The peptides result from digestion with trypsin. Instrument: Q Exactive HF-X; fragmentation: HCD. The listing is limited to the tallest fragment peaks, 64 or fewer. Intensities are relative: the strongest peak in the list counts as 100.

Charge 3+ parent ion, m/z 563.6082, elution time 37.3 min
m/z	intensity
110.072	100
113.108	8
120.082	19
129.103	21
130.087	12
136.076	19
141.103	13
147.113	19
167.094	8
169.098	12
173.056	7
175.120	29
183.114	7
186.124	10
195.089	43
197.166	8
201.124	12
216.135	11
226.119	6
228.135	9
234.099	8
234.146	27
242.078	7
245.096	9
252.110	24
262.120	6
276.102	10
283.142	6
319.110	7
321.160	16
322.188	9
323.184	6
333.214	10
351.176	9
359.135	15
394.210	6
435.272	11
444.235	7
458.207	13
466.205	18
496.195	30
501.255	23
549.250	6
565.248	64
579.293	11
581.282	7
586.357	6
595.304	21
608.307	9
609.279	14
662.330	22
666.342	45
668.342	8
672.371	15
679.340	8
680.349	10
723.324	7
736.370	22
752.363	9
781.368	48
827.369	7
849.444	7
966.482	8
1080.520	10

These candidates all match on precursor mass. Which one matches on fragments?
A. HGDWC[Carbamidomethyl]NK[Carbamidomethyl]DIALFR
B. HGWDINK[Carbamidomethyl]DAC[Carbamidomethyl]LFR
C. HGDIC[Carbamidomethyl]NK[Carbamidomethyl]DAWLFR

B, peptide HGWDINK[Carbamidomethyl]DAC[Carbamidomethyl]LFR.

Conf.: probable, 90%
Ions assigned: {"y1": 175.120, "y2": 322.188, "y3": 435.272, "y4": 595.304, "y5": 666.342, "y6": 781.368, "y7": 966.482, "y8": 1080.520, "b2": 195.089, "b4": 496.195, "b5": 609.279, "b6": 723.324, "a2": 167.094, "a5": 581.282, "int GWD": 359.135, "immonium H": 110.072, "immonium F": 120.082}